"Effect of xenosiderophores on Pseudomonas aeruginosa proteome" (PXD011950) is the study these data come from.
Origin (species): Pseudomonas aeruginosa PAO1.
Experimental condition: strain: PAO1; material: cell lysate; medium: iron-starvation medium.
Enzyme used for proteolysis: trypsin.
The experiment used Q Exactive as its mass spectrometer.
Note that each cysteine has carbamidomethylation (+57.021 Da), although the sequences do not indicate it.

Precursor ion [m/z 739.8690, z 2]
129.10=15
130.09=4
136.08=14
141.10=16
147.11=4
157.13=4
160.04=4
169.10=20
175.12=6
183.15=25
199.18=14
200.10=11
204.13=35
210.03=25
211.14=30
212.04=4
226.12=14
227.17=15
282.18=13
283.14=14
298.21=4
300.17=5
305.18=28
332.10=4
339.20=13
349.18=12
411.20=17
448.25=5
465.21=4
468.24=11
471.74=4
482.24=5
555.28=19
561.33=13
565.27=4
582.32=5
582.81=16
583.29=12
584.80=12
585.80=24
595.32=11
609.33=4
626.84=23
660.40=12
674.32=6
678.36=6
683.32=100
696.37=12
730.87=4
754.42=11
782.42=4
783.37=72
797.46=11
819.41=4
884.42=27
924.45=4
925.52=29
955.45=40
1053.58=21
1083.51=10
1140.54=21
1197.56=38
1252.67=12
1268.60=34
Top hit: LPAGGQATPMSYTGK, 0.99
Modified residues: none
Elemental formula: C64H103N17O21S
Bond coverage: 13 of 14
Protein: Glucose dehydrogenase (gcd, Q9I1I5)
Organism: Pseudomonas aeruginosa
Residues the ladder does not order: P9-M10
What each peak is:
  147.11 y1
  204.13 y2
  305.18 y3
  468.24 y4
  555.28 y5
  783.37 y7
  884.42 y8
  955.45 y9
  1083.51 y10
  1140.54 y11
  1197.56 y12
  1268.60 y13
  683.32 y14^2
  211.14 b2
  282.18 b3
  339.20 b4
  595.32 b7
  696.37 b8
  924.45 b10
  129.10 y1-H2O
  130.09 y1-NH3
  674.32 y14-H2O^2
  678.36 b8-H2O
  183.15 a2
  730.87 precursor-H2O^2
  141.10 internal-PA-CO
  169.10 internal-PA
  200.10 internal-QA
  226.12 internal-PAG
  283.14 internal-PAGG
  411.20 internal-PAGGQ
  482.24 internal-PAGGQA
  136.08 Y immonium